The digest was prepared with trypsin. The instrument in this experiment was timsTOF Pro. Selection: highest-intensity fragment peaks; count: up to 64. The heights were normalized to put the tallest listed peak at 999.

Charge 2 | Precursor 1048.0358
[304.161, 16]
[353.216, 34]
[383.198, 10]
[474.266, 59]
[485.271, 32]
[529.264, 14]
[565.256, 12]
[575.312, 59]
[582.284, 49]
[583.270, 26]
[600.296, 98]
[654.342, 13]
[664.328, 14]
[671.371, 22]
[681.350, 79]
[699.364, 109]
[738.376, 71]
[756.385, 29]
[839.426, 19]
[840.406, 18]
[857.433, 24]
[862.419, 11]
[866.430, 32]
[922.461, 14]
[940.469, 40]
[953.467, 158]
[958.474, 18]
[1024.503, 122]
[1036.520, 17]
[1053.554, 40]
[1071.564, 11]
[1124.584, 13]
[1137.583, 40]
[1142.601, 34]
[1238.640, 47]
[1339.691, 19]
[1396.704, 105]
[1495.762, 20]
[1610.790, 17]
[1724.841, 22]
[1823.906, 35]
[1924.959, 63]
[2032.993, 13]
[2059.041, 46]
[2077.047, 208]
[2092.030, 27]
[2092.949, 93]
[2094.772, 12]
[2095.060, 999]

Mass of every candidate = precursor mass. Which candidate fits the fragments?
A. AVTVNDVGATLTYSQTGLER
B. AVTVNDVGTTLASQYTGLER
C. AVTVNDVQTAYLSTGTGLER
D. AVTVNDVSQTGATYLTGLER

(B)

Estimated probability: 0.99
Fragment annotation:
2095.060,prec
953.467,y_8
1024.503,y_9
699.364,b_7
1396.704,y_13
600.296,b_6
681.350,b_7-H2O
738.376,y_6
1924.959,y_18
474.266,y_4
575.312,y_5
582.284,b_6-H2O
1238.640,y_11
1053.554,b_11-H2O
940.469,b_10-H2O
1137.583,y_10
1823.906,y_17
1142.601,b_12
353.216,b_4-H2O
866.430,y_7
485.271,b_5
756.385,b_8
583.270,b_6-NH3
857.433,b_9
1724.841,y_16
671.371,a_7
1495.762,y_14
1339.691,y_12
839.426,b_9-H2O
840.406,b_9-NH3
958.474,b_10
1610.790,y_15
304.161,y_2
1124.584,b_12-H2O
1071.564,b_11